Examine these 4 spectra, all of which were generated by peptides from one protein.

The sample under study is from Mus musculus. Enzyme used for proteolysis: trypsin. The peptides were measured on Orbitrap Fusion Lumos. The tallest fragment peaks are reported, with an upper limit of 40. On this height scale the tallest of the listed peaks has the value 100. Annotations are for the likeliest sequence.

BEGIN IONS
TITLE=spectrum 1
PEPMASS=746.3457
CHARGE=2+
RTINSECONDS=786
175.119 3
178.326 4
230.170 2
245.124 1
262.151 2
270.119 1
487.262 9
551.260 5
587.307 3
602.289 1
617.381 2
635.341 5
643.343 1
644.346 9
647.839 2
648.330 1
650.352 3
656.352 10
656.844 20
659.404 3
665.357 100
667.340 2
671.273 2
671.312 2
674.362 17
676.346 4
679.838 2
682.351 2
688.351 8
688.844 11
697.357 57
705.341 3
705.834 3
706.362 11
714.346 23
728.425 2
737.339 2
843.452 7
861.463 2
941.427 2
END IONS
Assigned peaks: 175.119 y1; 230.170 tag ion; 245.124 y2-17; 262.151 y2; 487.262 y5-64; 551.260 y5; 602.289 y6-64; 659.404 b4; 697.357 prec-98(2+); 714.346 prec-64(2+); 728.425 b5-98; 737.339 prec-18(2+); 843.452 b6-98; 941.427 b6
Candidate sequences:
* [+229.1629]-SSVRS[+79.9663]DAAM[+15.9949]SR | probable

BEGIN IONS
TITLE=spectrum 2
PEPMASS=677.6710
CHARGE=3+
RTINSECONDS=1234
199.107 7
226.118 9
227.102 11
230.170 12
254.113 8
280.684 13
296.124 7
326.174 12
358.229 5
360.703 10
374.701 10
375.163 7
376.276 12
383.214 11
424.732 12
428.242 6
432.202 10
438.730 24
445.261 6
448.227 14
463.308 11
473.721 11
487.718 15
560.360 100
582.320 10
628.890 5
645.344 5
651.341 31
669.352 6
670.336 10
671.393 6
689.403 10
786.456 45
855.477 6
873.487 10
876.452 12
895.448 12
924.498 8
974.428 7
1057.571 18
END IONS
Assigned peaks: 199.107 internal-PE-28; 226.118 internal-PQ; 227.102 internal-PE; 230.170 tag ion; 280.684 y3(2+); 326.174 b4-98(2+); 358.229 b1; 374.701 b5-98(2+); 375.163 b4(2+); 376.276 y1; 438.730 b6-98(2+); 445.261 b2; 463.308 y2; 487.718 b6(2+); 560.360 y3; 582.320 b3; 651.341 b4-98; 671.393 y4-18; 689.403 y4; 786.456 y5; 855.477 y6-18; 873.487 y6; 876.452 b6-98; 974.428 b6; 1057.571 y8
Candidate sequences:
* [+229.1629]-QSHS[+79.9663]PQPSSPEPSK[+229.1629] | secure

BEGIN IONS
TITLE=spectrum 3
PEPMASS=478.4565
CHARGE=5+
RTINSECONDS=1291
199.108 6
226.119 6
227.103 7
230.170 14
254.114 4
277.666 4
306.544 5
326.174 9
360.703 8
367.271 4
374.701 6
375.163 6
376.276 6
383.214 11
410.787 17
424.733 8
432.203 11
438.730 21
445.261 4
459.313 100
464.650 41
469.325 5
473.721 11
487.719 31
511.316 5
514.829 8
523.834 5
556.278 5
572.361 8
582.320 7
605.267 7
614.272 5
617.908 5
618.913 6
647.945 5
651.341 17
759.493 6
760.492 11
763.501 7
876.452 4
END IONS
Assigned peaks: 199.108 internal-PE-28; 226.119 internal-PQ; 227.103 internal-PE; 230.170 tag ion; 306.544 y4(3+); 326.174 b4-98(2+); 367.271 y2(2+); 374.701 b5-98(2+); 375.163 b4(2+); 376.276 y1; 410.787 y3(2+); 438.730 b6-98(2+); 445.261 b2; 459.313 y4(2+); 487.719 b6(2+); 514.829 y5-18(2+); 523.834 y5(2+); 572.361 y6(2+); 582.320 b3; 614.272 b9-18(2+); 651.341 b4-98; 876.452 b6-98
Candidate sequences:
* [+229.1629]-QSHS[+79.9663]PQPSSPEPSK[+229.1629]K[+229.1629] | secure

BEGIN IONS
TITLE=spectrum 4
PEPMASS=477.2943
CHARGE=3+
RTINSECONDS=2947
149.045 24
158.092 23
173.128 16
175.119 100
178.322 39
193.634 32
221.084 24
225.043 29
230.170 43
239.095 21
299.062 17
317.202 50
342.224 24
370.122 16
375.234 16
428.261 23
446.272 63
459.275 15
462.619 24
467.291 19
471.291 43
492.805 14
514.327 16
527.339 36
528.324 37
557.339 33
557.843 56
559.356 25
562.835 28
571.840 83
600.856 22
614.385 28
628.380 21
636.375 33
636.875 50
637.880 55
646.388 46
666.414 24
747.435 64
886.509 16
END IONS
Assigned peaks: 158.092 y1-17; 175.119 y1; 230.170 tag ion; 317.202 b1; 342.224 b4(2+); 375.234 y3; 428.261 y4-18; 446.272 y4; 471.291 prec-18(3+); 492.805 b7(2+); 527.339 b3; 528.324 b8(2+); 557.339 y10(2+); 559.356 y5; 562.835 b9-18(2+); 571.840 b9(2+); 628.380 b10(2+); 646.388 y6; 666.414 b4-17; 747.435 y7; 886.509 y8-17
Candidate sequences:
* [+229.1629]-SPLRTSLASLR | secure

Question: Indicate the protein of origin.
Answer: Junctophilin-1 (Jph1, Q9ET80).

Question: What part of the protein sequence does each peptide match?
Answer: SPLRTSLASLR (157-167), SSVRSDAAMSR (237-247), QSHSPQPSSPEPSK (472-485), QSHSPQPSSPEPSKK (472-486).

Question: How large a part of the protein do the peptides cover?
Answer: 6% of the protein: 37 of 660 residues.